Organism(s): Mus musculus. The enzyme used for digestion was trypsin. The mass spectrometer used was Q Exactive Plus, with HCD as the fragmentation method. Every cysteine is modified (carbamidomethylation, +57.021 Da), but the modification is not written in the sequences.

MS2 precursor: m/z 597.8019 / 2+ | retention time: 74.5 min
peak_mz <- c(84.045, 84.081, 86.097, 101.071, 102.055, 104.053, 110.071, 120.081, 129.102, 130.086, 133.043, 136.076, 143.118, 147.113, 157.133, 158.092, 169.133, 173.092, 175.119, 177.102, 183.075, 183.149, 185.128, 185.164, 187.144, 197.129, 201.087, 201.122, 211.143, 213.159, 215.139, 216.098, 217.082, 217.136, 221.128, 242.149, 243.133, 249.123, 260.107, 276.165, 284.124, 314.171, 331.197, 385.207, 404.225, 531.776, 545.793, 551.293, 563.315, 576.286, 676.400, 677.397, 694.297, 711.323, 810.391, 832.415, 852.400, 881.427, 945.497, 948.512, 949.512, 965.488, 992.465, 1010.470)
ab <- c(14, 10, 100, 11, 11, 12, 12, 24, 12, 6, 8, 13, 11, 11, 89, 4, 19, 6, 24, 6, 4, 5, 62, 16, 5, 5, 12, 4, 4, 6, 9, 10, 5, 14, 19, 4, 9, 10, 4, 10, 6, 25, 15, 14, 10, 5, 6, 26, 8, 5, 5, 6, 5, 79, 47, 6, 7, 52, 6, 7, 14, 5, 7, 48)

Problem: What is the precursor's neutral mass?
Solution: The neutral mass is 1193.589 Da, from (m/z − 1.00728) × 2.

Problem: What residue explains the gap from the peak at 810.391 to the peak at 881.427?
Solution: The difference is 71.036, which corresponds to alanine (A), residue mass 71.037.

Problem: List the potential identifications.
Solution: ALEAVCFQTR (firm)

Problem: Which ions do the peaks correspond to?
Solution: 84.05 -> Imm-E-H2O; 86.10 -> Imm-L/I; 101.07 -> Imm-Q; 102.06 -> Imm-E; 120.08 -> Imm-F; 133.04 -> Imm-C(cam); 157.13 -> a2; 158.09 -> y1-NH3; 173.09 -> internal EA-CO; 175.12 -> y1; 183.08 -> internal EA-H2O; 185.13 -> b2; 201.09 -> internal EA; 215.14 -> internal LE-CO; 243.13 -> internal LE; 260.11 -> internal VC; 276.17 -> y2; 314.17 -> b3; 385.21 -> b4; 404.23 -> y3; 551.29 -> y4; 694.30 -> y5-NH3; 711.32 -> y5; 810.39 -> y6; 881.43 -> y7; 992.47 -> y8-H2O; 1010.47 -> y8

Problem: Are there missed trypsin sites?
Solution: Missed sites: 0.

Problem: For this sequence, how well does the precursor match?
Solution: Error in ppm: +2.5 (calculated m/z 597.8004).